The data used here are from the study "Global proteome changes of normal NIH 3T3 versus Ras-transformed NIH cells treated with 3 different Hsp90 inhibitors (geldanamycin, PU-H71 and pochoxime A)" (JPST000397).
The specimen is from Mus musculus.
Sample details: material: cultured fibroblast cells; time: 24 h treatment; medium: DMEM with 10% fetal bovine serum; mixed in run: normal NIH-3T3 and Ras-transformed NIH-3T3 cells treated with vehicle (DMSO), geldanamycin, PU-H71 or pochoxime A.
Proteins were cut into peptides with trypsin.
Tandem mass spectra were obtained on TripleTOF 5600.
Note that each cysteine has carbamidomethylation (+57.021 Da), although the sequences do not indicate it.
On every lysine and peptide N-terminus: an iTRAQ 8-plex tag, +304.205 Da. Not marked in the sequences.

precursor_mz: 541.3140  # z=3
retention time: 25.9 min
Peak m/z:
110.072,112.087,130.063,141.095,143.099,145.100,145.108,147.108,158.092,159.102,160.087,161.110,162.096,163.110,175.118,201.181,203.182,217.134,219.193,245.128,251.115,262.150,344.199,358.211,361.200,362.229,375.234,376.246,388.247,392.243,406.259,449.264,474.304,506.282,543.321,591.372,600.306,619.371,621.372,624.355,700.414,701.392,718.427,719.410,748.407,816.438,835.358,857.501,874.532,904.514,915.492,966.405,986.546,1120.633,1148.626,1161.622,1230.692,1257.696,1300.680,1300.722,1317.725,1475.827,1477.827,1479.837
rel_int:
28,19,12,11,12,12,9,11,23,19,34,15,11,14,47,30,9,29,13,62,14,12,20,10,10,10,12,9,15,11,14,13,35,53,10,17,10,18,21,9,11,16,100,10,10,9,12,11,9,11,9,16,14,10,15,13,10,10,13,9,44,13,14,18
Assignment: SGGIERPFVLSR, 0.99
Mods: only the fixed ones
Error: -3.2 ppm
Intensity explained: 52%
Backbone bonds with an ion: 11 of 11
From protein: Neutral alpha-glucosidase AB (Ganab, Q8BHN3)
Protein positions: 591-602
Species: Mus musculus
Residues the ladder does not order: none
Interpreted peaks: 112.087 = Imm-R-NH3, 158.092 = y1-NH3, 175.118 = y1, 245.128 = y2-NH3, 262.150 = y2, 344.199 = internal-PFV, 358.211 = y3-NH3, 375.234 = y3, 392.243 = b1, 449.264 = b2, 474.304 = y4, 506.282 = b3, 591.372 = a4, 619.371 = b4, 621.372 = y5, 624.355 = b9(2+), 700.414 = y6-H2O, 701.392 = y6-NH3, 718.427 = y6, 748.407 = b5, 857.501 = y7-NH3, 874.532 = y7, 904.514 = b6, 986.546 = y8-NH3, 1120.633 = a8, 1148.626 = b8, 1230.692 = y11